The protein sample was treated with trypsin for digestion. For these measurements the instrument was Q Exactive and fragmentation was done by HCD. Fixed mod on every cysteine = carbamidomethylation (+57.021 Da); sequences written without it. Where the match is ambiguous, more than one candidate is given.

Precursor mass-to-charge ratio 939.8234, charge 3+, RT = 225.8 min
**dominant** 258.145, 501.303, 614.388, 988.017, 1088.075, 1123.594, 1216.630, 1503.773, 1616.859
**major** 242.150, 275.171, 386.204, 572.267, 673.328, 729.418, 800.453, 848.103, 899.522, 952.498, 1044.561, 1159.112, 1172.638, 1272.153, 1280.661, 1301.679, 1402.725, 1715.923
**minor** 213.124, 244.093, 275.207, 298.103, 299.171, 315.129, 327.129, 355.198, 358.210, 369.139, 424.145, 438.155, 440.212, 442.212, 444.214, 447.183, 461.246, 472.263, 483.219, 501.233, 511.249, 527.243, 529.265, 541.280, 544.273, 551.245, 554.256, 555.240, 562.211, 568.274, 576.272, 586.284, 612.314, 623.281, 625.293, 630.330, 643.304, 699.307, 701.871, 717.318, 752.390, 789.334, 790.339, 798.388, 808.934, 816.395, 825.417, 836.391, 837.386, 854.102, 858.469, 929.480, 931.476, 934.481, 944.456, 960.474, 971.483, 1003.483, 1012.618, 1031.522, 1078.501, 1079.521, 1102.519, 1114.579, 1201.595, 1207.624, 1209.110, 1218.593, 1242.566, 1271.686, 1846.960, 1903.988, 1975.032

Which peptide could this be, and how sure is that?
{"SGLQN[Deamidated]AASIAGMVLTTECIVADLPEKK": "good"}

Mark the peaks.
242.150  y4-H2O++
244.093  int QN[Deamidated]
258.145  b3+
275.207  y2+
299.171  int GLQ
315.129  int QN[Deamidated]A
355.198  int PEK
358.210  a4+
386.204  b4+
483.219  b5-H2O+
501.233  b5+
501.303  y4+
544.273  a6+
554.256  b6-H2O+
555.240  b6-NH3+
572.267  b6+
614.388  y5+
625.293  b7-H2O+
643.304  b7+
701.871  y12++
729.418  y6+
752.390  y13++
800.453  y7+
808.934  y14++
825.417  b9-H2O+
854.102  y24+++
858.469  y15++
899.522  y8+
952.498  y17++
971.483  b11+
988.017  y18++
1012.618  y9+
1044.561  y19++
1088.075  y20++
1102.519  b12+
1114.579  y21-H2O++
1123.594  y21++
1159.112  y22++
1172.638  y10+
1201.595  b13+
1207.624  y23-H2O++
1216.630  y23++
1272.153  y24-NH3++
1280.661  y24++
1301.679  y11+
1402.725  y12+
1503.773  y13+
1616.859  y14+
1715.923  y15+
1846.960  y16+
1903.988  y17+
1975.032  y18+